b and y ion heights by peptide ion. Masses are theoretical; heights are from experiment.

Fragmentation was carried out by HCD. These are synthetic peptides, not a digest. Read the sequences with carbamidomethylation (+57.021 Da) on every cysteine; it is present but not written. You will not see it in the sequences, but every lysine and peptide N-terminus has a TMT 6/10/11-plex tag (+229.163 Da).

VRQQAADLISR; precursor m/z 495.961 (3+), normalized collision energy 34
175.12	30	y1
243.17	11	b2(2+)
262.15	8	y2
307.20	10	b3(2+)
329.24	5	b1
371.23	5	b4(2+)
375.24	10	y3
406.75	4	b5(2+)
442.27	4	b6(2+)
485.34	5	b2
488.32	40	y4
499.78	100	b7(2+)
556.32	29	b8(2+)
579.32	1	y10(2+)
603.35	14	y5
612.87	9	b9(2+)
656.38	7	b10(2+)
674.38	13	y6
745.42	8	y7
873.48	2	y8
998.56	2	b7
1001.54	1	y9
1111.64	1	b8

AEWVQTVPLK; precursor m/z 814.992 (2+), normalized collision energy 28
301.21	10	b1
376.28	21	y1
430.25	26	b2
489.36	3	y2
586.41	100	y3
616.33	20	b3
685.48	14	y4
715.40	26	b4
786.53	17	y5
843.46	17	b5
914.59	17	y6
944.50	17	b6
1013.66	9	y7
1043.57	33	b7
1199.73	9	y8
1253.71	4	b9
1328.78	3	y9

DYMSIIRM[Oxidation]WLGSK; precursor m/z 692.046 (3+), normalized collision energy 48
345.20	72	b1
376.28	76	y1
463.31	18	y2
508.26	52	b2
520.33	62	y3
554.80	16	b7(2+)
633.41	31	y4
639.30	55	b3
726.33	100	b4
819.49	12	y5
839.42	48	b5
952.50	17	b6
1698.85	5	b12

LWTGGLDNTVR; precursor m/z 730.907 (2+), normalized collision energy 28
175.12	38	y1
343.25	75	b1
489.28	100	y4
529.33	29	b2
630.38	17	b3
687.40	4	b4
774.41	4	y7
831.43	21	y8
857.51	12	b6
932.48	37	y9
972.54	73	b7
1086.58	6	b8
1118.56	58	y10
1187.63	8	b9
1286.69	17	b10

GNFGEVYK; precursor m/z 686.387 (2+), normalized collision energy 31
287.19	32	b1
376.28	82	y1
401.23	54	b2
539.34	84	y2
548.30	38	b3
605.32	21	b4
638.41	60	y3
734.37	100	b5
767.45	15	y4
824.47	61	y5
833.44	69	b6
971.54	31	y6
996.50	38	b7
1085.58	17	y7

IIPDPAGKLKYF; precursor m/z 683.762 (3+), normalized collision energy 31
343.25	8	b1
456.34	12	b2
607.39	2	y6(2+)
625.90	2	b8(2+)
668.42	44	b4
682.44	2	b9(2+)
686.41	1	y3
691.43	100	y8(2+)
797.47	11	y10(2+)
854.02	4	y11(2+)

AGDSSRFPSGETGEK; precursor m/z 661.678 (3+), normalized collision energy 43
120.08	63	F immonium
301.21	27	b1
358.23	13	b2
376.28	63	y1
402.21	54	b6(2+)
473.26	100	b3
475.75	2	b7(2+)
505.32	15	y2
517.27	6	y8(2+)
524.27	1	b8(2+)
560.29	28	b4
562.34	38	y3
567.79	3	b9(2+)
590.81	2	y9(2+)
596.30	4	b10(2+)
647.32	25	b5
660.82	9	b11(2+)
663.39	35	y4
711.35	2	b12(2+)
712.37	3	y11(2+)
739.86	2	b13(2+)
755.89	27	y12(2+)
792.43	6	y5
803.42	4	b6
804.38	9	b14(2+)
813.40	19	y13(2+)
841.91	5	y14(2+)
849.45	15	y6
936.48	17	y7
1033.54	25	y8
1180.60	5	y9

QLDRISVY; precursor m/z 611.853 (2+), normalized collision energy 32
182.08	32	y1
281.15	12	y2
358.23	37	b1
371.72	54	b4(2+)
428.27	5	b5(2+)
471.31	25	b2
471.78	59	b6(2+)
521.32	74	b7(2+)
586.34	100	b3
637.37	93	y5
752.39	15	y6
865.48	53	y7
942.56	13	b6
1041.63	6	b7

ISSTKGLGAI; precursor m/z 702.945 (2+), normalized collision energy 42
132.10	5	y1
343.25	100	b1
430.29	49	b2
488.32	31	b5(2+)
516.83	71	b6(2+)
517.32	56	b3
573.37	46	b7(2+)
601.88	79	b8(2+)
618.37	34	b4
637.40	33	b9(2+)
787.52	26	y6
888.57	21	y7
975.60	16	y8
1032.65	3	b6
1062.64	56	y9

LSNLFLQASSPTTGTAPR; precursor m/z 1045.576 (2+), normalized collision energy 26
175.12	8	y1
272.17	44	y2
343.21	20	y3
343.25	90	b1
430.29	33	b2
501.28	19	y5
544.33	43	b3
602.33	16	y6
657.41	100	b4
800.43	71	y8
804.48	99	b5
887.46	47	y9
917.57	89	b6
974.49	66	y10
1116.66	57	b8
1173.59	67	y12
1203.69	33	b9
1286.67	52	y13
1290.73	27	b10
1433.74	35	y14
1660.87	5	y16
1747.90	16	y17